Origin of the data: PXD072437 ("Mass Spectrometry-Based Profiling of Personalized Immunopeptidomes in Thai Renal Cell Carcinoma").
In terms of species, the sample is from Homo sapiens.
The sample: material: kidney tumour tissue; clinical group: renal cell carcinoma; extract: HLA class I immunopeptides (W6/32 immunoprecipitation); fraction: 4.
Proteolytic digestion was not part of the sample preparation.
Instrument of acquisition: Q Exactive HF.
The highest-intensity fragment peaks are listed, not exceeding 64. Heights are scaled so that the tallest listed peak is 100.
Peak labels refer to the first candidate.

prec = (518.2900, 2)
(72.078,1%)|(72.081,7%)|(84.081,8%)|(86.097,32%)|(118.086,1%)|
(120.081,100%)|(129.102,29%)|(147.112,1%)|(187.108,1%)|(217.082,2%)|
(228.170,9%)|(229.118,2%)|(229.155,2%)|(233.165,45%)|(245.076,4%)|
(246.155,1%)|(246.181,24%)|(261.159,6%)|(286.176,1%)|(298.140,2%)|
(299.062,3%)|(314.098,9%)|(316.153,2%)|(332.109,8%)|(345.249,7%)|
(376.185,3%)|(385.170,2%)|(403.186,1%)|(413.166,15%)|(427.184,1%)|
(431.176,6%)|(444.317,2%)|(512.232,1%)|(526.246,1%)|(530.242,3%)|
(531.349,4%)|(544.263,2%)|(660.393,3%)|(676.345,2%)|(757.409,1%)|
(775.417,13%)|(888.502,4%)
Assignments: 118.086: y1 +V, 246.181: y2 +K, 345.249: y3 +V, 444.317: y4 +V, 531.349: y5 +S, 660.393: y6 +E, 775.417: y7 +D, 888.502: y8 +L, 261.159: b2 +FL, 376.185: b3 +D, 228.170: y2-18, 229.155: y2-17, 757.409: y7-18, 233.165: a2, 187.108: int(SV), 217.082: int(ES), 229.118: int(LD), 245.076: int(DE), 286.176: int(SVV), 314.098: int(DES-18), 332.109: int(DES), 431.176: int(DESV), 72.081: imm V, 84.081: imm K-17, 86.097: imm L/I, 120.081: imm F
Interpretation: FLDESVVKV (high)
Mods: none | Chemical formula: C48H78N10O15 | Calculated monoisotopic mass: 1034.5648 Da | Matched intensity: 82% | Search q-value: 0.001 | Species: Homo sapiens | Measured neutral mass: 1034.565 Da | Order not shown by the fragments: none